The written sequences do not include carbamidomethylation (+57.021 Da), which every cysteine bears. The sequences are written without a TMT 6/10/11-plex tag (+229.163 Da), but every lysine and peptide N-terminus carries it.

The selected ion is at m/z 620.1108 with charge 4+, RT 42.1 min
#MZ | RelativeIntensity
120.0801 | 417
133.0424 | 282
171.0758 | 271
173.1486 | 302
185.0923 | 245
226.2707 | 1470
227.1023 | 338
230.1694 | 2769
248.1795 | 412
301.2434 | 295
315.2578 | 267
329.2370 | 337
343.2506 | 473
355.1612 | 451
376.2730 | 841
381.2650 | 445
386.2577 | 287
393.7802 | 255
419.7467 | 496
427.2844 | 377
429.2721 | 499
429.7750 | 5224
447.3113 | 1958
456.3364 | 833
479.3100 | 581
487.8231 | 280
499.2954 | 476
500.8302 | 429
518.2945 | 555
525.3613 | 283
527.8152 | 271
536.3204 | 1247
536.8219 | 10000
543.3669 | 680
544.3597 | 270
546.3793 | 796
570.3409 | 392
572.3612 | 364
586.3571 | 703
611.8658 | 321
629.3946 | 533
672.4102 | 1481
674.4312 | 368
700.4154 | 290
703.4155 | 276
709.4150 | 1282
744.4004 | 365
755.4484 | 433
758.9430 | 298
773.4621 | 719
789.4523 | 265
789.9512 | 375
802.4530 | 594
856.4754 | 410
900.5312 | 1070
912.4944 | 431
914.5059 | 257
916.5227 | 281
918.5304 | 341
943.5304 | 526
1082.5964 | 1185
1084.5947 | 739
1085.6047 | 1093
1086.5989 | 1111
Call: LISETTSVCKPEQVAK
Conf.: confident
Theoretical neutral mass: 2476.4179 Da; Matched intensity: 34%; Bond coverage: 14 of 15; Protein match: 3-ketodihydrosphingosine reductase (KDSR, Q06136); Location: 237-252; Order taken from the database: P11-E12
Interpreted peaks: 133.0424 = Imm-C(cam); 230.1694 = cleaved tag; 315.2578 = a1; 343.2506 = b1; 355.1612 = int PEQ; 376.2730 = y1; 447.3113 = y2; 456.3364 = b2; 525.3613 = b3-H2O; 543.3669 = b3; 546.3793 = y3; 629.3946 = y7²⁺; 672.4102 = b4; 674.4312 = y4; 700.4154 = y8-H2O²⁺; 709.4150 = y8²⁺; 755.4484 = b5-H2O; 758.9430 = y9²⁺; 773.4621 = b5; 789.4523 = b10²⁺; 789.9512 = b10²⁺+i; 802.4530 = y10²⁺; 900.5312 = y6; 943.5304 = b7-H2O

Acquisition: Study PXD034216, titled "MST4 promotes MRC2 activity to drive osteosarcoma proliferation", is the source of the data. Species: Homo sapiens. Experimental condition: strain: SaOS-2; material: osteosarcoma cells; tmt mix: MST4 overexpression and empty vector control, three replicates each. Cleaved with trypsin. The measurements used Orbitrap Fusion as the mass spectrometer and HCD for fragmentation.